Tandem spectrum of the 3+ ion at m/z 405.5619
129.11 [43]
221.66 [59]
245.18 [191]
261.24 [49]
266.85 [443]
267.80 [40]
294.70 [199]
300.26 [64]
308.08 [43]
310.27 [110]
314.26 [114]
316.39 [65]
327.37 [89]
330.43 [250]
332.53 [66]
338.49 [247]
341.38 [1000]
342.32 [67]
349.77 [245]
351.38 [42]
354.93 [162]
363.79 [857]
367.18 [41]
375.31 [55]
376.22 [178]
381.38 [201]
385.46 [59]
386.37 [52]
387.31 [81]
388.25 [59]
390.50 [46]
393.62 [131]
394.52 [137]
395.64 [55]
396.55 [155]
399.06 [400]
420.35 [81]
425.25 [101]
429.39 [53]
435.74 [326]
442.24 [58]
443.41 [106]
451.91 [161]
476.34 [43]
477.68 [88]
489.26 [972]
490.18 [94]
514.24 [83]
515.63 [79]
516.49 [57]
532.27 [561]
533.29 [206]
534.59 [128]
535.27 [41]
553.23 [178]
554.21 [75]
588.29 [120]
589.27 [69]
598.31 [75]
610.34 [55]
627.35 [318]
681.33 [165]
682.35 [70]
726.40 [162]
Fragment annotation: 261.24 = y3+ | 376.22 = y4+ | 489.26 = y5+ | 245.18 = y5++ | 588.29 = y6+ | 294.70 = y6++ | 351.38 = y7++ | 300.26 = b3+ | 514.24 = b5+ | 627.35 = b6+ | 314.26 = b6++ | 726.40 = b7+ | 363.79 = b7++ | 420.35 = b8++ | 129.11 = y1-H2O+ | 610.34 = b6-NH3+ | 354.93 = b7-H2O++ | 477.68 = b9++ or y10-H2O++ | 490.18 = y5+ 13C
Peptide call: KNGVDLVIDGGK
Posterior probability: 0.99
Modifications: none | Elemental formula: C52H91N15O18 | Explained intensity: 36%

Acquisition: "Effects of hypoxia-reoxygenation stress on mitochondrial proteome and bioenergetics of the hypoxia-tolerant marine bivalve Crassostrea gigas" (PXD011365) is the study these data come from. In terms of species, the sample is from Magallana gigas. Conditions of this sample: material: gill mitochondria; extract: phosphoprotein-enriched mitochondrial proteins. Proteolytic enzyme: trypsin. Fragment masses are of low resolution, good to about 0.5 m/z.